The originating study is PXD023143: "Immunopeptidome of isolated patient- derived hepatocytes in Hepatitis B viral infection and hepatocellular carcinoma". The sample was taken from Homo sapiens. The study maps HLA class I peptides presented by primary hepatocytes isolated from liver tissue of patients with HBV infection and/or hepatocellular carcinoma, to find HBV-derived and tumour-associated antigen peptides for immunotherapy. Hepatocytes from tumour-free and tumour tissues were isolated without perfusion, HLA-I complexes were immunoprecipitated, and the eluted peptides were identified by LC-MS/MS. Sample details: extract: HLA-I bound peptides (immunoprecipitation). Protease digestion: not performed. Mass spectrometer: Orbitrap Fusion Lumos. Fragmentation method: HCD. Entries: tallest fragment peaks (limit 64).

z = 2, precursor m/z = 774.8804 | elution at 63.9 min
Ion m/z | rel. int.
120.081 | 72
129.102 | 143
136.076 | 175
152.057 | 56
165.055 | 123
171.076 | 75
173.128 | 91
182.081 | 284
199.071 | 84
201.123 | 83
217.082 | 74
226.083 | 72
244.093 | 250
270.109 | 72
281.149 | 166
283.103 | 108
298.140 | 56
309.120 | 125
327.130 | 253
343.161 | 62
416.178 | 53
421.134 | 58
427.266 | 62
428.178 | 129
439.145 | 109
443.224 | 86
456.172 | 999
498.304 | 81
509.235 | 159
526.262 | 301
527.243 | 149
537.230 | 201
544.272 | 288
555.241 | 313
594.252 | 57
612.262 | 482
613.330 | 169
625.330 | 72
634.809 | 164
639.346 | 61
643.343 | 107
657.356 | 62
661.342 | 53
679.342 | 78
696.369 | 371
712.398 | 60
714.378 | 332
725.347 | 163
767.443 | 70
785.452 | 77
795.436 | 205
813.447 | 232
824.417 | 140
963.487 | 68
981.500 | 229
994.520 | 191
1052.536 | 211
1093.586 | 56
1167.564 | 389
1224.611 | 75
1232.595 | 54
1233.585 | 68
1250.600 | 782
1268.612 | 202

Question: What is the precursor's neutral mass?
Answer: A neutral mass of 1547.746 Da follows from (m/z − 1.00728) × 2.

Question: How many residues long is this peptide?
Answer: Length: 14 residues.

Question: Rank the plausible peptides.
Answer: [Gln->pyro-Glu]-QTNEVGLKQADTVY - near certain, 99%

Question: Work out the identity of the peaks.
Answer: 182.081 (y1), 281.149 (y2), 824.417 (y7), 994.520 (y9), 1093.586 (y10), 327.130 (b3), 456.172 (b4), 555.241 (b5), 612.262 (b6), 725.347 (b7), 981.500 (b9), 1052.536 (b10), 1167.564 (b11), 1268.612 (b12), 634.809 (b12^2), 309.120 (b3-H2O), 439.145 (b4-NH3), 537.230 (b5-H2O), 594.252 (b6-H2O), 963.487 (b9-H2O), 1250.600 (b12-H2O), 428.178 (a4), 527.243 (a5), 173.128 (int(TV-CO)), 199.071 (int(DT-H2O)), 201.123 (int(TV)), 217.082 (int(DT)), 226.083 (int(NE-H2O)), 244.093 (int(NE)), 343.161 (int(NEV)), 416.178 (int(QADT)), 427.266 (int(GLKQ)), 443.224 (int(KQAD)), 136.076 (Imm-Y)

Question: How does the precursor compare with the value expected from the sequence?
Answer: m/z calculated: 774.8807. Resulting error: -0.3 ppm.